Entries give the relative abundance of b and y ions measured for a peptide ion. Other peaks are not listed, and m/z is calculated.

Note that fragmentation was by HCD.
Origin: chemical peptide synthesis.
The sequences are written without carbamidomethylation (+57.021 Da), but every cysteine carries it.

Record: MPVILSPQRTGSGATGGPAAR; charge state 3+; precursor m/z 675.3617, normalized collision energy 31
175.119 [52] = y1
229.101 [81] = b2
328.169 [412] = b3
441.253 [112] = b4
528.289 [68] = y6
554.337 [40] = b5
629.337 [46] = y7
641.369 [23] = b6
643.832 [19] = y14++
692.358 [442] = y15++
735.874 [765] = y16++
748.898 [52] = b15++
757.395 [26] = y9
792.416 [1000] = y17++
844.427 [34] = y10
848.958 [636] = y18++
889.965 [29] = b19++
898.492 [423] = y19++
947.019 [252] = y20++

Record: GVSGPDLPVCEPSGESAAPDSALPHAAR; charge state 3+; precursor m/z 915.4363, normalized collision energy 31
157.097 [90] = b2
175.119 [134] = y1
244.129 [40] = b3
246.156 [85] = y2
276.156 [77] = y5++
301.151 [48] = b4
317.193 [79] = y3
411.733 [32] = y8++
454.252 [67] = y4
513.230 [55] = b6
517.773 [307] = y10++
551.305 [677] = y5
553.291 [83] = y11++
626.314 [286] = b7
664.389 [89] = y6
735.426 [68] = y7
817.400 [137] = y17++
822.458 [300] = y8
937.485 [78] = y9
1011.471 [65] = y20++
1034.538 [1000] = y10
1059.997 [270] = y21++
1105.575 [168] = y11
1111.509 [85] = b11
1176.612 [57] = y12
1222.579 [47] = y24++
1263.644 [99] = y13
1633.793 [115] = y17

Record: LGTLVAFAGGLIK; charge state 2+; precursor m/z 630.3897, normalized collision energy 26
147.113 [95] = y1
171.113 [73] = b2
260.197 [58] = y2
272.160 [394] = b3
353.218 [59] = y7++
373.281 [18] = y3
385.245 [290] = b4
388.737 [2] = y8++
430.302 [48] = y4
438.271 [29] = y9++
484.313 [272] = b5
487.324 [202] = y5
494.813 [29] = y10++
545.337 [43] = y11++
555.350 [102] = b6
558.361 [217] = y6
573.848 [8] = y12++
702.419 [23] = b7
705.429 [424] = y7
773.456 [19] = b8
776.466 [1000] = y8
830.477 [6] = b9
875.535 [557] = y9
887.499 [5] = b10
988.619 [111] = y10
1000.583 [13] = b11
1089.667 [27] = y11
1113.667 [15] = b12
1146.688 [52] = y12

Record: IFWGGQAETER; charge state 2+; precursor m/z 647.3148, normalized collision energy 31
175.119 [90] = y1
261.160 [212] = b2
304.162 [19] = y2
405.209 [107] = y3
447.239 [16] = b3
504.261 [43] = b4
517.239 [136] = y9++
534.252 [85] = y4
561.282 [5] = b5
590.773 [17] = y10++
605.289 [195] = y5
733.348 [71] = y6
760.378 [5] = b7
790.369 [271] = y7
847.390 [1000] = y8
1033.470 [880] = y9
1180.538 [99] = y10

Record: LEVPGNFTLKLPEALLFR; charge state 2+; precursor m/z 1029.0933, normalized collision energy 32
175.119 [53] = y1
243.134 [349] = b2
342.202 [55] = b3
619.393 [62] = y5
757.388 [25] = b7
845.488 [440] = y7
858.496 [1000] = y15++
908.030 [194] = y16++
958.572 [256] = y8
1086.667 [200] = y9
1199.751 [80] = y10
1212.699 [59] = b11
1300.799 [108] = y11
1447.867 [50] = y12
1715.984 [26] = y15

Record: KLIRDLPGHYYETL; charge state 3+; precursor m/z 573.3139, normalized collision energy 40
132.102 [604] = y1
233.150 [360] = y2
242.186 [26] = b2
313.703 [31] = b5++
355.270 [11] = b3
370.245 [19] = b6++
418.771 [18] = b7++
447.282 [55] = b8++
511.371 [25] = b4
515.811 [1000] = b9++
597.343 [343] = b10++
626.398 [141] = b5
678.875 [76] = b11++
739.482 [140] = b6
743.396 [61] = b12++
893.557 [372] = b8
1030.616 [139] = b9
1193.679 [12] = b10

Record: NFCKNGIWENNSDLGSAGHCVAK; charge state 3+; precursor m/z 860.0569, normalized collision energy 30
147.113 [113] = y1
218.150 [174] = y2
262.119 [157] = b2
317.218 [51] = y3
415.203 [86] = y8++
422.149 [208] = b3
443.714 [117] = y9++
477.249 [202] = y4
500.256 [165] = y10++
550.244 [48] = b4
575.261 [38] = b9++
601.285 [102] = y12++
614.308 [92] = y5
632.282 [33] = b10++
658.307 [52] = y13++
664.287 [105] = b5
671.329 [365] = y6
689.304 [44] = b11++
715.328 [214] = y14++
721.309 [53] = b6
732.820 [52] = b12++
742.366 [307] = y7
779.849 [90] = y15++
790.333 [100] = b13++
829.398 [333] = y8
834.393 [390] = b7
872.889 [232] = y16++
886.420 [1000] = y9
957.942 [100] = y18++
999.504 [364] = y10
1014.963 [121] = y19++
1020.472 [172] = b8
1051.461 [45] = b19++
1079.011 [144] = y20++
1114.531 [308] = y11
1131.476 [45] = b20++
1149.515 [117] = b9
1159.026 [208] = y21++
1201.563 [281] = y12
1216.529 [49] = b22++
1263.557 [69] = b10
1315.606 [89] = y13
1377.600 [65] = b11
1429.649 [126] = y14
1558.691 [62] = y15

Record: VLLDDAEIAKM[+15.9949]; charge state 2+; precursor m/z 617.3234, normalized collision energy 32
166.053 [298] = y1
213.160 [1000] = b2
294.148 [440] = y2
326.244 [52] = b3
365.185 [568] = y3
441.271 [27] = b4
478.269 [228] = y4
511.247 [17] = y9++
607.312 [156] = y5
678.349 [231] = y6
756.377 [36] = b7
793.376 [280] = y7
908.403 [640] = y8
1021.487 [762] = y9
1134.571 [74] = y10

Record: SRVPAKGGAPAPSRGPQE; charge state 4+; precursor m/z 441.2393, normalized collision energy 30
148.060 [210] = y1
244.140 [56] = b2
343.209 [186] = b3
377.222 [16] = b8++
385.693 [229] = y7++
412.741 [1000] = b9++
440.262 [29] = b4
444.921 [19] = b14+++
461.267 [55] = b10++
463.928 [45] = b15+++
496.279 [26] = b16+++
496.785 [249] = b11++
511.299 [180] = b5
538.966 [87] = b17+++
586.294 [26] = y5
639.394 [49] = b6
673.326 [125] = y6
770.379 [344] = y7
824.474 [70] = b9